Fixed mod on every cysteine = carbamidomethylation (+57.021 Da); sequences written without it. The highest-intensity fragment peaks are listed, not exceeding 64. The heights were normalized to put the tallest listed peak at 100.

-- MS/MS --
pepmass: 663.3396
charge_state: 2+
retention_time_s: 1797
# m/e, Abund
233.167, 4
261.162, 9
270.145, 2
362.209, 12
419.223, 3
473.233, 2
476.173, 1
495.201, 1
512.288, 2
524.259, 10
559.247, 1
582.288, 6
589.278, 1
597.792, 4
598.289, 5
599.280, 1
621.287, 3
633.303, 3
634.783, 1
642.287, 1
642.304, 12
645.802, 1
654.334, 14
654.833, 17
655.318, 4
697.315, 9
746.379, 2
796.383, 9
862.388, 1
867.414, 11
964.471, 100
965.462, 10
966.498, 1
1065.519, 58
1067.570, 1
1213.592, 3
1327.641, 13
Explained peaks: y4 at 419.223, y5 +Y at 582.288, y6 +D at 697.315, y7 +V at 796.383, y8 +A at 867.414, y9 +P at 964.471, y10 +T at 1065.519, b2 +LF at 261.162, b3 +T at 362.209, y10-H2O 2+ at 524.259, y11-H2O 2+ at 597.792, y11-NH3 2+ at 598.289, b5-H2O at 512.288, a2 at 233.167, prec-H2O 2+ at 654.334, prec-NH3 2+ at 654.833, int. TPA at 270.145
Peptide candidates: {"LFTPAVDYNTGK": "99%"}
Theoretical neutral mass: 1324.6663 Da
Share of listed intensity explained: 81%
From protein: TonB-dependent receptor (CCNA_03248, A0A0H3CB68)
Protein's organism: Caulobacter vibrioides
Measured neutral mass: 1324.665 Da
Order taken from the database: L1-F2, N9-K12

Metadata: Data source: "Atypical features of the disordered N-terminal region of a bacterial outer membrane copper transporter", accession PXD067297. The sample originates from Caulobacter vibrioides NA1000. Digested with trypsin. For these measurements the instrument was timsTOF Pro.